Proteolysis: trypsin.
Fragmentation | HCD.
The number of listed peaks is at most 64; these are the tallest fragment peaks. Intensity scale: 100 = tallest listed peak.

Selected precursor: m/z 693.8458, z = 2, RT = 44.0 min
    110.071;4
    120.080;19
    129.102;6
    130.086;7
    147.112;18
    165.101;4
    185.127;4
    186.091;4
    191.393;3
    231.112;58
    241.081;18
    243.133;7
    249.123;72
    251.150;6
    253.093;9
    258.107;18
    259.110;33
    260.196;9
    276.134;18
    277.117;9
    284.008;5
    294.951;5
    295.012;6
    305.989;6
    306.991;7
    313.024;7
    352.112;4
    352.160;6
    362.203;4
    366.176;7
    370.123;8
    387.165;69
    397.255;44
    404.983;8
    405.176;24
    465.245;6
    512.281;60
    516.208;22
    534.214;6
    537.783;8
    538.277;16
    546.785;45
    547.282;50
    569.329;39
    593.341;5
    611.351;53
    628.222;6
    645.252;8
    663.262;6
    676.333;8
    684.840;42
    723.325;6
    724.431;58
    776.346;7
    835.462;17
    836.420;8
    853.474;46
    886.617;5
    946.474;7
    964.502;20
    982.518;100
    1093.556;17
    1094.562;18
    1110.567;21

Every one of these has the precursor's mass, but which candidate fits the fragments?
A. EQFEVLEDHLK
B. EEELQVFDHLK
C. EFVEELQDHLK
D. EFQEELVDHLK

Answer: D (EFQEELVDHLK). Matched b and y ion counts: 9 for A, 4 for B, 6 for C and 14 for D.

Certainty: high, 99%
Marked peaks: 147.11 = y1; 260.20 = y2; 397.26 = y3; 512.28 = y4; 611.35 = y5; 724.43 = y6; 853.47 = y7; 982.52 = y8; 1110.57 = y9; 277.12 = b2; 405.18 = b3; 534.21 = b4; 663.26 = b5; 776.35 = b6; 129.10 = y1-H2O; 130.09 = y1-NH3; 593.34 = y5-H2O; 835.46 = y7-H2O; 964.50 = y8-H2O; 1093.56 = y9-NH3; 546.79 = y9-H2O²⁺; 547.28 = y9-NH3²⁺; 259.11 = b2-H2O; 387.17 = b3-H2O; 516.21 = b4-H2O; 645.25 = b5-H2O; 249.12 = a2; 684.84 = parent-H2O²⁺; 243.13 = EL internal; 251.15 = HL internal; 253.09 = DH internal; 258.11 = QE internal; 276.13 = FQ internal; 352.16 = VDH internal; 366.18 = DHL internal; 465.25 = LVDH internal; 110.07 = immonium H; 120.08 = immonium F; 1094.56 = y9-NH3 iso1